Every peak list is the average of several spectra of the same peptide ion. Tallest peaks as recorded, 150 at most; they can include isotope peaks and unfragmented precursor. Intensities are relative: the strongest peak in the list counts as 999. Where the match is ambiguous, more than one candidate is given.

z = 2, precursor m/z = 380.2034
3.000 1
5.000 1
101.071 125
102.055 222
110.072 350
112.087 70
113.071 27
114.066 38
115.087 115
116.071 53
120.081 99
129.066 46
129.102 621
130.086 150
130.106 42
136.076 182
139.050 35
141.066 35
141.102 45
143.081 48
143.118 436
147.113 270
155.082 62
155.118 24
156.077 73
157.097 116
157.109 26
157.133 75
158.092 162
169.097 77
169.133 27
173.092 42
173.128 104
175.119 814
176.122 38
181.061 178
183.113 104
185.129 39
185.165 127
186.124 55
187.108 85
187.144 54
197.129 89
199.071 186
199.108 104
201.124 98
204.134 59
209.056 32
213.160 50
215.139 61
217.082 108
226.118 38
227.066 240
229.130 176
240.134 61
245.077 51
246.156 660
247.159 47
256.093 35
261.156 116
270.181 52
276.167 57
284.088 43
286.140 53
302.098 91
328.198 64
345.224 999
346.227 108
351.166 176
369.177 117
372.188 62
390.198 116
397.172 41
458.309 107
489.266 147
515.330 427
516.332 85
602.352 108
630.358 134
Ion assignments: y1 at 175.119 | y2 at 246.156 | y3 at 345.224 | y4 at 458.309 | y5 at 515.330 | y6 at 630.358 | b2 at 245.077 | b3 at 302.098 | y1-H2O at 157.109 | y1-NH3 at 158.092 | y2-NH3 at 229.130 | y3-NH3 at 328.198 | b2-H2O at 227.066 | b3-H2O at 284.088 | b4-H2O at 397.172 | a1 at 102.055 | a2 at 217.082 | int LV-CO at 185.165 | int LV at 213.160 | int GLV at 270.181 | int DGL at 286.140 | R-NH3 immonium at 112.087 | y1 isotope at 176.122 | y2 isotope at 247.159 | y3 isotope at 346.227 | y5 isotope at 516.332
Plausible peptides:
  EDGLVAR, firm, 99%
Modifications: none
Molecular formula: C31H54N10O12
Calculated mass: 758.3923 Da
Cleavages seen: 6 of 6
From protein: Delta-aminolevulinic acid dehydratase (hemB, P0ACB2)
Protein positions: 95-101
Organism: Escherichia coli
Stretches of unproven order: none

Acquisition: The material is from Escherichia coli. How were the ions fragmented? By HCD.